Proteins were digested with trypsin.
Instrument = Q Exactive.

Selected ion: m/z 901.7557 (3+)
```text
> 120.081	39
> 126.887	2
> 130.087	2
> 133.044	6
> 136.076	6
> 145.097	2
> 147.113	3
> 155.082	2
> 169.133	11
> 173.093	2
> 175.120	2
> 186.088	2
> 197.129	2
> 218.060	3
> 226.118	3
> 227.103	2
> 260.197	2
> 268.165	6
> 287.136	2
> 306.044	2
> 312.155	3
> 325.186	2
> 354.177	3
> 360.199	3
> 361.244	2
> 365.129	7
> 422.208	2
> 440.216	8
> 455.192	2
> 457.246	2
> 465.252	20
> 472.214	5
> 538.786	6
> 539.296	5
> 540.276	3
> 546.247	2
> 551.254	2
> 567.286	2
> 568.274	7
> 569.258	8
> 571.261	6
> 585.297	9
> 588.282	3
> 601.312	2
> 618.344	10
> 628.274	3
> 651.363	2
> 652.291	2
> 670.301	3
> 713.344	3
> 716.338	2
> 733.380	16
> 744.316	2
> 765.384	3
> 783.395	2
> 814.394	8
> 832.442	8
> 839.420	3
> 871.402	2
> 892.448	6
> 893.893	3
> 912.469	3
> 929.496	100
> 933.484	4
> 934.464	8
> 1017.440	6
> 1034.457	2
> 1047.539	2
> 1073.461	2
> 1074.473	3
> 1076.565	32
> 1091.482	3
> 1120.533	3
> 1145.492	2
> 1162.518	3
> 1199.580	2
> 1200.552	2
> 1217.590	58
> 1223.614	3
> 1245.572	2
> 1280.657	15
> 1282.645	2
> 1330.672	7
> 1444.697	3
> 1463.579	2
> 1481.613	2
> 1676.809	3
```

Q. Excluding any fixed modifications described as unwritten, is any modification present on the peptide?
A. Yes, the peptide has carbamidomethylation on C14.

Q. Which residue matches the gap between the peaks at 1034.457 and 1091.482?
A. For a gap of 57.025, the match is glycine (G), with residue mass 57.021.

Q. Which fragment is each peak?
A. 929.496: y8 | 120.081: F immonium | 1076.565: y9 | 465.252: y8++ | 733.380: y6 | 1280.657: y11 | 169.133: int PV-CO | 618.344: y5 | 569.258: int PVDQE | 832.442: y7 | 440.216: b5-NH3 | 365.129: int C(+57.02)GF | 136.076: Y immonium | 268.165: b3-H2O | 133.044: C(cam) immonium | 538.786: y9++ | 571.261: b6-NH3 | 1017.440: b10-NH3 | 1091.482: b11 | 588.282: b6 | 670.301: int PVDQET | 147.113: y1 | 912.469: y8-NH3 | 1074.473: b11-NH3 | 312.155: int PVD | 628.274: b7-NH3 | 218.060: int C(+57.02)G | 1162.518: b12 | 260.197: y2 | 1145.492: b12-NH3 | 1463.579: b15-NH3 | 1034.457: b10 | 325.186: b4-H2O | 197.129: int PV | 227.103: int PE | 173.093: b2 | 1245.572: b13-H2O | 361.244: y3 | 130.087: y1-NH3 | 601.312: y5-NH3 | 871.402: b9 | 155.082: b2-H2O | 1200.552: y22-H2O++ | 1073.461: b11-H2O | 145.097: a2 | 716.338: y6-NH3 | 457.246: b5

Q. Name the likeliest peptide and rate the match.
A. ATIGNMGPEYGATC(+57.02)GFFPVDQETLK 99%

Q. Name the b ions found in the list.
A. b2, b5, b6, b9, b10, b11 and b12.

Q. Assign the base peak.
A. Peak at m/z 929.496, assigned y8: the last 8 residues (PVDQETLK), charge 1+.

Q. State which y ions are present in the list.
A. y1, y2, y3, y5, y6, y7, y8, y9 and y11.